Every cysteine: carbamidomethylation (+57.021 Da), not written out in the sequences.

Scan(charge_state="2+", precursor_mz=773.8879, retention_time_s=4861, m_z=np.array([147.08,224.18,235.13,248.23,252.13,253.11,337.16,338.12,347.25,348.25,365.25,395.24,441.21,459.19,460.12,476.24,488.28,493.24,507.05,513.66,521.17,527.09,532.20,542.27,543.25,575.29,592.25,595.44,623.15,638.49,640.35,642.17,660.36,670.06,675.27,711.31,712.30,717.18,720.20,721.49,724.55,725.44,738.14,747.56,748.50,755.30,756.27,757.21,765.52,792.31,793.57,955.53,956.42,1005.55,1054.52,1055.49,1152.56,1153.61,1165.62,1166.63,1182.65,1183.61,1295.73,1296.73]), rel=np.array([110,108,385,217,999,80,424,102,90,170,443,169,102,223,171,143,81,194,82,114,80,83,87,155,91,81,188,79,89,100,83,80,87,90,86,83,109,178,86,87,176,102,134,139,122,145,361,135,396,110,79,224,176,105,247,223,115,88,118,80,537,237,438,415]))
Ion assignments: 147.08 [y1], 224.18 [a2], 235.13 [b2-NH3], 248.23 [y2], 252.13 [b2], 337.16 [a3], 347.25 [b3-H2O], 348.25 [b3-NH3], 365.25 [b3], 395.24 [y3], 476.24 [b4-NH3], 493.24 [b4], 542.27 [y4], 575.29 [b5-NH3], 592.25 [b5], 717.18 [y11^2+], 755.30 [b6], 792.31 [y6], 955.53 [y7], 1005.55 [b8], 1054.52 [y8], 1152.56 [b9], 1153.61 [b9 isotope], 1165.62 [y9-NH3], 1166.63 [y9-NH3 isotope], 1182.65 [y9], 1183.61 [y9 isotope], 1295.73 [y10], 1296.73 [y10 isotope]
Top hit: NHLQVYSYFFTK
Probability correct: 99%
Monoisotopic mass: 1545.7616 Da | Error: -0.2 ppm | Backbone bonds with an ion: 10 of 11 | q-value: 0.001 | Precursor neutral mass: 1545.761 Da

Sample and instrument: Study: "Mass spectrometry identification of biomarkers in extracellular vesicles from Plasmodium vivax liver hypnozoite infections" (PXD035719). Sample conditions: material: plasma extracellular vesicles. The digestion used trypsin. Note that the data were acquired on Orbitrap Fusion Lumos with HCD fragmentation. MS2 resolution: low (0.5 m/z tolerance).